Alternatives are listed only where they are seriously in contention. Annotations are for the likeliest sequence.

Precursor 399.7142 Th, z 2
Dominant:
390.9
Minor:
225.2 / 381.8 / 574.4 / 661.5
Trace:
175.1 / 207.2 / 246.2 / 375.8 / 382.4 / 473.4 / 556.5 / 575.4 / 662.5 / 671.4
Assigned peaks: 175.1 = y1 +R, 246.2 = y2 +A, 473.4 = y5 +GVA, 574.4 = y6 +T, 661.5 = y7 +S, 225.2 = b2 +HS, 207.2 = b2-H2O, 390.9 = p-H2O++, 575.4 = y6 M+1, 662.5 = y7 M+1
Sequences that fit:
1) HSTGVAAR (confident)
Mods: none
Elemental formula: C32H55N13O11
Share of listed intensity explained: 84%
Measured neutral mass: 797.414 Da
Residues the ladder does not order: G4-A6

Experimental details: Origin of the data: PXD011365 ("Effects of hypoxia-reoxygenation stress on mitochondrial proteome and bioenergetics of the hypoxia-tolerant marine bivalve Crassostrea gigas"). Sampled organism(s): Magallana gigas. The sample: material: gill mitochondria. Proteins were subjected to digestion with trypsin. The method of fragmentation was CID. Fragment m/z values are accurate only to about 0.5.